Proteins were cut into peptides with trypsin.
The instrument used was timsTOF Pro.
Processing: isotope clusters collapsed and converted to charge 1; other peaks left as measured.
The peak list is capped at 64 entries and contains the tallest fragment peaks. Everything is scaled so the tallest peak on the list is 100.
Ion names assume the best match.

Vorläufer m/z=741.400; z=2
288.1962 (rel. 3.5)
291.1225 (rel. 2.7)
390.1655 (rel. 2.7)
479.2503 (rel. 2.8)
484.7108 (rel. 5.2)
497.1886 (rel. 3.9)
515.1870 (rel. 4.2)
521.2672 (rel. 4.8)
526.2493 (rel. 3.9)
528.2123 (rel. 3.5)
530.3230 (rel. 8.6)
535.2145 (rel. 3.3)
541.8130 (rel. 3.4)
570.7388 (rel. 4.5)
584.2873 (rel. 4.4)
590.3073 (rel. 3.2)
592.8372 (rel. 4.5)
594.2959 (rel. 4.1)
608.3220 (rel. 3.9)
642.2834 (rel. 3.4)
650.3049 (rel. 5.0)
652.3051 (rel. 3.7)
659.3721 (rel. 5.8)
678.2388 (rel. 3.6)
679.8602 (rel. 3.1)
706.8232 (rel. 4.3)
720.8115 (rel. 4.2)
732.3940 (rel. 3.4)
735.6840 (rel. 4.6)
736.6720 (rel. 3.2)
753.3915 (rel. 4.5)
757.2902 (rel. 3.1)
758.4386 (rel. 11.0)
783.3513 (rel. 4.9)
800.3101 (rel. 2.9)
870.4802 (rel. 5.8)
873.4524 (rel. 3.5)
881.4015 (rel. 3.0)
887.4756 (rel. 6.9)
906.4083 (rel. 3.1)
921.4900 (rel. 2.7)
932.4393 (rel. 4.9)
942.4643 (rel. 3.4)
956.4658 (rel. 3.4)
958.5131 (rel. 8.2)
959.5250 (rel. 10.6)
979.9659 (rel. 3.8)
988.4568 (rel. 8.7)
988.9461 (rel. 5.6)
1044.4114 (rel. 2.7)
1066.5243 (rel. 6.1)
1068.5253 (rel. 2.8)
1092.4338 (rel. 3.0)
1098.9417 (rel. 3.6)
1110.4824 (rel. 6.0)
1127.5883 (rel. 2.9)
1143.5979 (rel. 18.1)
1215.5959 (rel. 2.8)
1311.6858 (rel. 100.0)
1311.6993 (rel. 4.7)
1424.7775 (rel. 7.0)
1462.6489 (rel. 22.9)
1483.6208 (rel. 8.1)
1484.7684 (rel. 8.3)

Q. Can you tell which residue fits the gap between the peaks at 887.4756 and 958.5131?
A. Between the peaks lies a gap of 71.0375, matching alanine (A), for which the residue mass is 71.0371.

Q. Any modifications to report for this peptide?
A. Nope.

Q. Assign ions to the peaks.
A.
530.3230,y(4)
659.3721,y(5)
732.3940,precursor-H2O++
758.4386,y(6)
887.4756,y(7)
958.5131,y(8)
1143.5979,y(10)
1311.6858,y(12)
1424.7775,y(13)

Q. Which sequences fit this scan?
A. GLPAGQAEVEIIER
ID confidence: 99%

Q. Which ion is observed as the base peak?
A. Peak m/z 1311.6858 -> y(12): the last 12 residues (PAGQAEVEIIER), charge 1+.